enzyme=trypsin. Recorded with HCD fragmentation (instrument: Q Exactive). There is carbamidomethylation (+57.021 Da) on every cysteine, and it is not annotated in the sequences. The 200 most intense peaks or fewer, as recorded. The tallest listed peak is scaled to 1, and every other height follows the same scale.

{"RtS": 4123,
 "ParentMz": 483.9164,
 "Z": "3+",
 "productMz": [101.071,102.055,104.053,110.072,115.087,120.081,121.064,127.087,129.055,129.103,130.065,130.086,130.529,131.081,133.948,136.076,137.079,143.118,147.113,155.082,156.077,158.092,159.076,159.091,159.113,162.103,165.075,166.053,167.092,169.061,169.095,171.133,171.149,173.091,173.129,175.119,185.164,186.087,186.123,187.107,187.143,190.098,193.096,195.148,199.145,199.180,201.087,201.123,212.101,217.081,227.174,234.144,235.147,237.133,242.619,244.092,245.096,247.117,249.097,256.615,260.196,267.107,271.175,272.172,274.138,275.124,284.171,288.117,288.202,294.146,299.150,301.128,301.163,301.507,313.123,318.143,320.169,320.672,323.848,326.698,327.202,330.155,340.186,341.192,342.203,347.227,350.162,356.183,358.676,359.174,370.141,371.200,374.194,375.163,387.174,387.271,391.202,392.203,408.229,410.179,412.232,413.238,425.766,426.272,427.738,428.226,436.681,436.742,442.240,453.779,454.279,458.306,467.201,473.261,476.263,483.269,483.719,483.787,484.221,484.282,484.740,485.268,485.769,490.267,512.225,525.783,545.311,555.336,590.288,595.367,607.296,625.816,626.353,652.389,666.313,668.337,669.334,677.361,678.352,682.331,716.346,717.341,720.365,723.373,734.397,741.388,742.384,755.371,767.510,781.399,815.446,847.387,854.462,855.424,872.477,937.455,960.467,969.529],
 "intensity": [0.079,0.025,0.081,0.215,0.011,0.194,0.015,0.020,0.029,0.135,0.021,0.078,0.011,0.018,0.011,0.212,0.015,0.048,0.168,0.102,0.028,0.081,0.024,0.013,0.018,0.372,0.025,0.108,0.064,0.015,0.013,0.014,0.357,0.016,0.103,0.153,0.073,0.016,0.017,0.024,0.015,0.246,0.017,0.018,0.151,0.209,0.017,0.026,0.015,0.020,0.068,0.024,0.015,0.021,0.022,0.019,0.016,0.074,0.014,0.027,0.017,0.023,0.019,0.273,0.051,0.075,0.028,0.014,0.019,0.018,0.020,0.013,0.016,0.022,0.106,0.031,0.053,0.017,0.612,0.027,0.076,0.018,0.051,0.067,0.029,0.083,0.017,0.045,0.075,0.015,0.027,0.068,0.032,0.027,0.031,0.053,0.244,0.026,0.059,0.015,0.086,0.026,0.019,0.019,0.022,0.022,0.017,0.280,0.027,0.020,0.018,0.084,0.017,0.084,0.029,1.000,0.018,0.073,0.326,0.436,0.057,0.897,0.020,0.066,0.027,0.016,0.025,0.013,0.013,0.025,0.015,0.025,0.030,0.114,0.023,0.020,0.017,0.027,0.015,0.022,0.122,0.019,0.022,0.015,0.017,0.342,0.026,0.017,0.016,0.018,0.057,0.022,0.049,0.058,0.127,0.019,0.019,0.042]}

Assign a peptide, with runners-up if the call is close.
HHVVQDMLVPM(ox)K
Posterior probability: 0.99

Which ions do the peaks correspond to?
391.202 [y3], 110.072 [imm(H)], 147.113 [y1], 129.103 [y1-18], 716.346 [b6], 473.261 [b4], 104.053 [imm(M)], 101.071 [imm(Q)], 130.086 [y1-17], 327.202 [y3-64], 275.124 [b2], 358.676 [b6^2], 490.267 [y4], 356.183 [b3-18], 374.194 [b3], 392.203 [y3+i], 847.387 [b7], 237.133 [b4^2], 960.467 [b8], 426.272 [y4-64], 294.146 [y2], 350.162 [b6-17^2], 734.397 [y6], 301.163 [b5^2], 359.174 [b6^2+i]